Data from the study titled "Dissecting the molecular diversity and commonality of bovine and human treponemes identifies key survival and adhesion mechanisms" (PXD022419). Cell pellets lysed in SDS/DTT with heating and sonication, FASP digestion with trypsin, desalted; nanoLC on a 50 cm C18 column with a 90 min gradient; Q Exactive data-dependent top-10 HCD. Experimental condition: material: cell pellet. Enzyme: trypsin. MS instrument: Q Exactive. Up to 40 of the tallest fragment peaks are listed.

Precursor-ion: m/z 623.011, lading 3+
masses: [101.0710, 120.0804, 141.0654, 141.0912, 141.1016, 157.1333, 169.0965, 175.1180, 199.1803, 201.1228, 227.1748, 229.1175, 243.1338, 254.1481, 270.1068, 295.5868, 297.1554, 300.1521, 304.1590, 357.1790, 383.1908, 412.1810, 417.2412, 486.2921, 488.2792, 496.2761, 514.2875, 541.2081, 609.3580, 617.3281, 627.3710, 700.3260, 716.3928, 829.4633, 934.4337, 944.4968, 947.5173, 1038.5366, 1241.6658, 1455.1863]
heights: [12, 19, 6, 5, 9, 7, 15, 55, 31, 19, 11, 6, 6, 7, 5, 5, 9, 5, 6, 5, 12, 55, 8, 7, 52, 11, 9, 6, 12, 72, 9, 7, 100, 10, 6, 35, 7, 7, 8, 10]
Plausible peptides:
1) LLGTELPAQDIVEALER, probability 0.99
Calculated monoisotopic mass: 1866.0098 Da | Backbone bonds with an ion: 11 of 16 | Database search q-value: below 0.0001 | From protein: Phenylalanine--tRNA ligase beta subunit (pheT, A0AA87NP38) | Protein positions: 312-328 | Observed mass: 1866.011 Da | Order not fixed by the main ion series: G3-E5, P7-Q9
Ion assignments:
m/z 101.0710: Q immonium
m/z 141.1016: internal-PA-CO
m/z 169.0965: internal-PA
m/z 175.1180: y1
m/z 199.1803: a2
m/z 201.1228: internal-DI-CO
m/z 227.1748: b2
m/z 229.1175: internal-DI
m/z 243.1338: internal-EL
m/z 297.1554: internal-PAQ
m/z 300.1521: internal-VEA
m/z 304.1590: y2
m/z 412.1810: internal-PAQD
m/z 417.2412: y3
m/z 486.2921: a5
m/z 488.2792: y4
m/z 496.2761: b5-H2O
m/z 514.2875: b5
m/z 609.3580: b6-H2O
m/z 617.3281: y5
m/z 627.3710: b6
m/z 716.3928: y6
m/z 829.4633: y7
m/z 944.4968: y8
m/z 1038.5366: b10